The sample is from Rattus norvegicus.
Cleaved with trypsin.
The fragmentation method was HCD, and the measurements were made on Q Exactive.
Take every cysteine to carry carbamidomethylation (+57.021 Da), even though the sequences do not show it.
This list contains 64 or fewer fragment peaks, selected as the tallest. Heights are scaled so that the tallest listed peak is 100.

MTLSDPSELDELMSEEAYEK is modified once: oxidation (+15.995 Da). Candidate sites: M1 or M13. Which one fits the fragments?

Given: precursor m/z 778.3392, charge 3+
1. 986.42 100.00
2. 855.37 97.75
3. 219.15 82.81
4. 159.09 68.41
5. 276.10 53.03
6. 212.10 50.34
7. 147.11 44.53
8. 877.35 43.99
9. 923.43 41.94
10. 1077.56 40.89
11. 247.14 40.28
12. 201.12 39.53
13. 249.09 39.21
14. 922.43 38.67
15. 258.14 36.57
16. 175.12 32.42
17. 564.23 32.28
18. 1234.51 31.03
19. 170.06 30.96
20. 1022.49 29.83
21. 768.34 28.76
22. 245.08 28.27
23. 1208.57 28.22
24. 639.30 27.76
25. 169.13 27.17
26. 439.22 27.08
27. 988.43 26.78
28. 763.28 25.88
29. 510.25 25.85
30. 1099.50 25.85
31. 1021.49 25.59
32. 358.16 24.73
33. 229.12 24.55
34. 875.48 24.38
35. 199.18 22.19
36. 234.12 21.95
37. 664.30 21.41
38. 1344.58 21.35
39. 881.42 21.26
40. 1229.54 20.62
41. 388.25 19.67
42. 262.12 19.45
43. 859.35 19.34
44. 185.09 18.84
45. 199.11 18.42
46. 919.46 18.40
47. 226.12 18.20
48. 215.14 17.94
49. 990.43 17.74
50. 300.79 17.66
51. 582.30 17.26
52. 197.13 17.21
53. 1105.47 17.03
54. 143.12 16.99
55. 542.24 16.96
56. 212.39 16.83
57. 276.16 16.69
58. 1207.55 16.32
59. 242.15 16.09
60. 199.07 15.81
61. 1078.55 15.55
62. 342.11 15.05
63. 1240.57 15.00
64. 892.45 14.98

Compatible with b2 at 249.09, b8 at 877.35 and y8 at 986.42: M1. Not compatible: M13. M1 carries the modification: M(+15.99)TLSDPSELDELMSEEAYEK.

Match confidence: 99%
Labelled peaks:
147.11,y1
276.16,y2
439.22,y3
510.25,y4
639.30,y5
768.34,y6
855.37,y7
986.42,y8
1099.50,y9
249.09,b2
564.23,b5
877.35,b8
990.43,b9
1105.47,b10
1234.51,b11
258.14,y2-H2O
185.09,b2-CH4SO
859.35,b8-H2O
358.16,int ELD
542.24,int PSELD